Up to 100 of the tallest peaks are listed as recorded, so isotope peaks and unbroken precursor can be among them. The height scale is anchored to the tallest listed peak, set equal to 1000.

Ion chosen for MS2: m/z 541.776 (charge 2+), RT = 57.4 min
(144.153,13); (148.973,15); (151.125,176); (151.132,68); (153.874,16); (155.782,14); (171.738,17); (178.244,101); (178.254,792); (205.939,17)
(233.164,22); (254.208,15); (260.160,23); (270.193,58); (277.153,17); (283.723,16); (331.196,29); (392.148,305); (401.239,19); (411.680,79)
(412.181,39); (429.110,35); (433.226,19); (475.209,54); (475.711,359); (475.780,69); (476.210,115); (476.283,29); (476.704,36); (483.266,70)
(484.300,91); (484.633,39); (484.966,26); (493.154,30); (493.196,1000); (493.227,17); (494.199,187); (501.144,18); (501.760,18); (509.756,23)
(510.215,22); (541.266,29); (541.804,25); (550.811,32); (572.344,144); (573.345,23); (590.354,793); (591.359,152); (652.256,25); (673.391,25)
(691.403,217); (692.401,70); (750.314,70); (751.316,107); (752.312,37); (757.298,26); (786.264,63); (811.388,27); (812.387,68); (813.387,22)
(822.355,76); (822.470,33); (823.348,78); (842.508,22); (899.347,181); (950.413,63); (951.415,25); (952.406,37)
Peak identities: 392.148 (y3 +PEM[Oxidation]) | 493.196 (y4 +T) | 590.354 (b5) | 691.403 (b6 +T) | 572.344 (b5-H2O) | 673.391 (b6-H2O) | 494.199 (y4 13C) | 573.345 (b5-H2O 13C) | 591.359 (b5 13C) | 692.401 (b6 13C)
Best match: VLLTYTPEM[Oxidation] (0.85)
Formula: C49H79N9O16S; Share of listed intensity explained: 44%; Bond coverage: 2 of 8; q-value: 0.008; Protein match: Golgin subfamily A member 5 (GOLGA5, Q8TBA6); Neutral mass: 1081.537 Da

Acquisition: Organism: Homo sapiens. Sample details: strain: JY cell line. The spectra come from peptides that were not subjected to protease digestion. Ion dissociation was performed by CID.